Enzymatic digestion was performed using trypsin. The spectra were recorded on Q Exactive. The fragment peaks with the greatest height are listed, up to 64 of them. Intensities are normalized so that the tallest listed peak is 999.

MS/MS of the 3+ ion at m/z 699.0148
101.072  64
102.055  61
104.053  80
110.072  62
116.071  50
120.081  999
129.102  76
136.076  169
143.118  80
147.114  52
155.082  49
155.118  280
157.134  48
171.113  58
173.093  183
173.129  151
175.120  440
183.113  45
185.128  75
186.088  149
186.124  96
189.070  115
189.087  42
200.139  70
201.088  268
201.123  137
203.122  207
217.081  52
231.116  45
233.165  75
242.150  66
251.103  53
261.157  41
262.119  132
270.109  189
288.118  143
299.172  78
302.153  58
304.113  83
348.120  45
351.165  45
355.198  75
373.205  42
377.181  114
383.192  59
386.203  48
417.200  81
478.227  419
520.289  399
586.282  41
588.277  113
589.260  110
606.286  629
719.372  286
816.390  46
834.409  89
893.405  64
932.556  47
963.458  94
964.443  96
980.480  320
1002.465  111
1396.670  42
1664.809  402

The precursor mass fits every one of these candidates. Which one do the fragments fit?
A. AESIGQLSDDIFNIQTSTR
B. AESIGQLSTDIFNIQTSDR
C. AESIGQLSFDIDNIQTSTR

(B)

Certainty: 99%
Peak identities:
  101.072 imm. Q
  102.055 imm. E
  120.081 imm. F
  143.118 int IG-CO
  171.113 int IG
  173.093 a2+
  173.129 int SI-CO
  175.120 y1+
  183.113 int SI-H2O
  186.088 int GQ
  189.087 int ST
  201.088 b2+
  201.123 int SI
  217.081 int ES
  242.150 int QL
  262.119 int FN
  270.109 b3-H2O+
  288.118 b3+
  299.172 int IGQ
  304.113 int STD
  377.181 y3+
  383.192 b4-H2O+
  386.203 int SIGQ
  417.200 int LSTD
  478.227 y4+
  586.282 b6+
  588.277 y5-H2O+
  589.260 y5-NH3+
  606.286 y5+
  719.372 y6+
  816.390 y7-NH3+
  963.458 y8-NH3+
  980.480 y8+
  1002.465 b10+
  1396.670 y12+